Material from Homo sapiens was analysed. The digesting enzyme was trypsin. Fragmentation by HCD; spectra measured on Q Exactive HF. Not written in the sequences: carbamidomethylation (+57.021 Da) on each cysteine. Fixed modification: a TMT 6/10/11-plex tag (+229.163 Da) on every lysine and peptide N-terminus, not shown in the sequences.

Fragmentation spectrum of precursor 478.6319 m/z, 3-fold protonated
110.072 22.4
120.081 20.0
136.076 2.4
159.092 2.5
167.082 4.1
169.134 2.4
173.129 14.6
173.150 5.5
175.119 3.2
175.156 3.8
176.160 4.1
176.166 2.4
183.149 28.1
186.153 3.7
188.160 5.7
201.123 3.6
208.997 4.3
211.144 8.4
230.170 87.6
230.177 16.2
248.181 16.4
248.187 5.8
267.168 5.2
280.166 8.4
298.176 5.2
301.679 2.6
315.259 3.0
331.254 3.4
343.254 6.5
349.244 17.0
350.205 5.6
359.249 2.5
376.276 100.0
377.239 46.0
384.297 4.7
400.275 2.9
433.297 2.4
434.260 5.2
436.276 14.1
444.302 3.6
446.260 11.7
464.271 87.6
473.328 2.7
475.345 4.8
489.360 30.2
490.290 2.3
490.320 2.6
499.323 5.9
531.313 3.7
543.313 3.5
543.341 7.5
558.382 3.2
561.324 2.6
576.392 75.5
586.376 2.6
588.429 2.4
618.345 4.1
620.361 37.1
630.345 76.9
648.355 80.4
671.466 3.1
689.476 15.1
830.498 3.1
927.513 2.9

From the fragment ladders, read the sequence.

The precursor ion (m/z 478.6319, charge 3+) has a neutral mass of 1432.874 Da.

y-ion series, C-terminus onward, starting at 19.018 (water plus a proton):
y1 376.276: +357.258 = K(+229.16)
y2 489.360: +113.084 = L/I
y3 576.392: +87.032 = S
y4 689.476: +113.084 = L/I
Step from the final y ion to the whole peptide (MH+): 744.41 = an open gap

From the N-terminus, the b series, with one proton (1.007) as its origin:
b1 377.239: +376.232 = F with the terminal +229.16
b2 464.271: +87.032 = S
b3 561.324: +97.053 = P
b4 648.355: +87.031 = S

The complement of y 689.476 lies 97.06 from b 648.355: P

Assigned peptide FSPSPLSIK, theoretical mass 1432.870 Da. The mass differences alone cannot distinguish L from I.

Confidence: 0.99
Fragment ions:
- y1 +K, 376.276
- y2 +I, 489.360
- y3 +S, 576.392
- y4 +L, 689.476
- b1 +F, 377.239
- b2 +S, 464.271
- b3 +P, 561.324
- b4 +S, 648.355
- y1-NH3, 359.249
- y3-H2O, 558.382
- y4-H2O, 671.466
- b2-H2O, 446.260
- b3-H2O, 543.313
- b4-H2O, 630.345
- b7-H2O, 927.513
- a1, 349.244
- a2, 436.276
- a4, 620.361
- internal LS-CO, 173.129
- internal PL-CO, 183.149
- internal LS, 201.123
- internal PL, 211.144
- internal SPL-H2O, 280.166
- internal SPL, 298.176
- Imm-F, 120.081
- tag ion, 230.170